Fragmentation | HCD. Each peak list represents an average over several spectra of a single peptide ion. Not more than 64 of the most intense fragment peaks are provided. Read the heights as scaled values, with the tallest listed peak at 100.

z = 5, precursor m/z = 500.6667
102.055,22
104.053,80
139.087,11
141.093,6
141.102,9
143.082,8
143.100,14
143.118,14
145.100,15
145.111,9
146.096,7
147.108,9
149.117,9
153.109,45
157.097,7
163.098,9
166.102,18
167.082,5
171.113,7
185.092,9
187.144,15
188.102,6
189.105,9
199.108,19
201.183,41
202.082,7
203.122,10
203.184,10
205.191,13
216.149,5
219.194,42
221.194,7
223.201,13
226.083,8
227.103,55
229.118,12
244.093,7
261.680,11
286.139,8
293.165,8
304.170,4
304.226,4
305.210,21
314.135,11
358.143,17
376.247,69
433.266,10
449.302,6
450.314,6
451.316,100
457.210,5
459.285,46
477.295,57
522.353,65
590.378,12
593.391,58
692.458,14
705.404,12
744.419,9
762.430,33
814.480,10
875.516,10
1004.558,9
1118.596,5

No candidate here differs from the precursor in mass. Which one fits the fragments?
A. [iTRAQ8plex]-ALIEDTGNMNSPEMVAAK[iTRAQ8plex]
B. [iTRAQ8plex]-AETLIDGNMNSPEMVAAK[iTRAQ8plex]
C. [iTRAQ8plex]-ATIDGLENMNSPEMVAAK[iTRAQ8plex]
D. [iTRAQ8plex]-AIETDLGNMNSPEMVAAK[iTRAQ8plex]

Answer: C ([iTRAQ8plex]-ATIDGLENMNSPEMVAAK[iTRAQ8plex]). b and y ion matches: 8 for A, 8 for B, 13 for C and 8 for D.

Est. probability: 0.99
Labelled peaks: 451.316 is y1, 522.353 is y2, 261.680 is y2^2+, 593.391 is y3, 692.458 is y4, 376.247 is b1, 477.295 is b2, 590.378 is b3, 705.404 is b4, 762.430 is b5, 875.516 is b6, 1004.558 is b7, 1118.596 is b8, 459.285 is b2-H2O, 744.419 is b5-H2O, 449.302 is a2, 143.082 is int AA, 143.118 is int GL-CO, 157.097 is int SP-CO, 167.082 is int SP-H2O, 171.113 is int GL, 185.092 is int SP, 199.108 is int PE-CO, 202.082 is int NS, 226.083 is int EN-H2O, 227.103 is int PE, 229.118 is int ID, 244.093 is int EN, 286.139 is int IDG, 314.135 is int SPE, 358.143 is int PEM, 457.210 is int PEMV, 102.055 is E immonium, 104.053 is M immonium, 305.210 is intact tag